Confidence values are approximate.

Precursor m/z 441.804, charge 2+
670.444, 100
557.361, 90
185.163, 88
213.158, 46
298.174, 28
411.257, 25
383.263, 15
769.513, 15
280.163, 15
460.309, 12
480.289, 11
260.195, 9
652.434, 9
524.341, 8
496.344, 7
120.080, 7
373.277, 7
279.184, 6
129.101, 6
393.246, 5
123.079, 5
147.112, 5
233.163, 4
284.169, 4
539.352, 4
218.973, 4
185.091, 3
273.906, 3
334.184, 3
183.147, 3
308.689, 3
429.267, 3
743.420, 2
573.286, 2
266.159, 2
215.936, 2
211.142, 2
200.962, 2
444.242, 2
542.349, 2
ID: LVLPSLLK, near certain
Chemical formula: C43H79N9O10
Theoretical neutral mass: 881.5950 Da
Intensity explained: 83%
Bond coverage: 7 of 7
Stretches of unproven order: none
Peak annotations: 147.112 (y1), 260.195 (y2), 373.277 (y3), 460.309 (y4), 557.361 (y5), 279.184 (y5++), 670.444 (y6), 769.513 (y7), 213.158 (b2), 129.101 (y1-H2O), 539.352 (y5-H2O), 652.434 (y6-H2O), 185.163 (a2), 183.147 (int. LP-CO), 185.091 (int. PS), 211.142 (int. LP), 280.163 (int. LPS-H2O), 298.174 (int. LPS), 411.257 (int. LPSL)

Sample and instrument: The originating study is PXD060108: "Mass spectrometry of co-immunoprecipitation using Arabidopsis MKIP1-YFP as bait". This sample is of Arabidopsis thaliana origin. Recorded for this sample: strain: Col-0; extract: anti-YFP co-immunoprecipitate. The sample was digested using trypsin. Source instrument: Q Exactive. The peak lists were processed by MaxQuant, which moves fragments of known charge to their 1+ m/z.